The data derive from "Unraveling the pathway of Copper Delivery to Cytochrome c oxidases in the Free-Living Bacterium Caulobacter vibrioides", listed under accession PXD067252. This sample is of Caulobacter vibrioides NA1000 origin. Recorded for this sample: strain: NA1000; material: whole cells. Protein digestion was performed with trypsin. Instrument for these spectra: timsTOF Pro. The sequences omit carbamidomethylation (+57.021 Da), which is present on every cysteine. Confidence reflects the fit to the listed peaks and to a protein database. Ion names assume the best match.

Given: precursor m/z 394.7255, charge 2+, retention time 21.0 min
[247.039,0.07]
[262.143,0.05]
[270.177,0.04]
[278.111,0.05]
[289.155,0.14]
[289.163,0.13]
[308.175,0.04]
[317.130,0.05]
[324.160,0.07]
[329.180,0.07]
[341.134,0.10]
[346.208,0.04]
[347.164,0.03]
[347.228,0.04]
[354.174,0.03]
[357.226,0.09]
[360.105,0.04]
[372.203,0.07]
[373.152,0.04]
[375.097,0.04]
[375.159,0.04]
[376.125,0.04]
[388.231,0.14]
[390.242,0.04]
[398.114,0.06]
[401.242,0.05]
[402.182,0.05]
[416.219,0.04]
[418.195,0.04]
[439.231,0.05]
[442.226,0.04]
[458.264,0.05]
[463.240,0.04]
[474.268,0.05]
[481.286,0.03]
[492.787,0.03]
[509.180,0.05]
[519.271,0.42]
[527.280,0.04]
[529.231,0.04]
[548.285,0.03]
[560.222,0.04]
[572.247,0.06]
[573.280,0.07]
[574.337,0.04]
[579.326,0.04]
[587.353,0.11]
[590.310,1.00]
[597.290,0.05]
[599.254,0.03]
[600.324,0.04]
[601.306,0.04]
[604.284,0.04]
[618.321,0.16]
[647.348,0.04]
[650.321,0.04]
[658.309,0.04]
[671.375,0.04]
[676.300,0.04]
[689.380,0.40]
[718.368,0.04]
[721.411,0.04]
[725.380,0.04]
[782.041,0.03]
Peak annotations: 289.163 is y3, 388.231 is y4, 519.271 is y5, 573.280 is y6-NH3, 590.310 is y6, 689.380 is y7
Best match: VVAMVGGR [very high, 99%]
Formula: C33H61N11O9S
Precursor error: -1.3 ppm
Explained intensity: 43%
Bonds covered: 5 of 7
Source protein: Multimodular transpeptidase-transglycosylase PBP 1A (pbp1A, A0A0H3C701)
Location: 491-498
Taxon: Caulobacter vibrioides
Neutral mass: 787.436 Da
Stretches of unproven order: G6-R8